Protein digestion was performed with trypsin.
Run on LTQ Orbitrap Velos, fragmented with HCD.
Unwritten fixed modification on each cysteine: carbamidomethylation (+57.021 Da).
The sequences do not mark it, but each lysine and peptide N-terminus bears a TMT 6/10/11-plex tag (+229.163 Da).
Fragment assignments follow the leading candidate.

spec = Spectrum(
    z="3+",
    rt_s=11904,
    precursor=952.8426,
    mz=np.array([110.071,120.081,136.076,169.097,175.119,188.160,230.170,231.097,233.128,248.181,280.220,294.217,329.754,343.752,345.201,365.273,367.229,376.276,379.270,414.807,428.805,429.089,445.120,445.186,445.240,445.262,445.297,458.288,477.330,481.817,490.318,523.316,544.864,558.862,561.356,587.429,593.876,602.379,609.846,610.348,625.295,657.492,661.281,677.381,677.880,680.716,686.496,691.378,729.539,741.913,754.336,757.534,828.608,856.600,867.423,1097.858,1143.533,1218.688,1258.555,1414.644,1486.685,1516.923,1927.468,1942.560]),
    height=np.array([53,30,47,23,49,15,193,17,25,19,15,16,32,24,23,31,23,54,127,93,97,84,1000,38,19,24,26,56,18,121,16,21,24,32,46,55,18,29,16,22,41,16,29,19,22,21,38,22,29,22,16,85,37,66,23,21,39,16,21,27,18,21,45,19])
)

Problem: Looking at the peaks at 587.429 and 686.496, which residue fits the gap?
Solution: A difference of 99.067 is observed; it matches valine (V), residue mass 99.068.

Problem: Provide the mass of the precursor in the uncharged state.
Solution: The m/z less the proton mass (1.00728), all multiplied by 3, is 2855.506 Da.

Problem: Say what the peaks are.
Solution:
mz,ion
120.08,imm. F
136.08,imm. Y
175.12,y1
230.17,tag ion
294.22,b1^2
343.75,b2^2
379.27,b3^2
428.81,b4^2
477.33,b5^2
558.86,b6^2
587.43,b1
602.38,b7^2
625.30,y5
686.50,b2
729.54,a3
754.34,y6
757.53,b3
828.61,a4
856.60,b4
867.42,y7
1143.53,y9
1258.56,y10
1414.64,y12

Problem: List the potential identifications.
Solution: KVAVPYSPAAGVDFELESFSER
Conf.: 99%

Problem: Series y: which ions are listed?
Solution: y1, y5, y6, y7, y9, y10 and y12.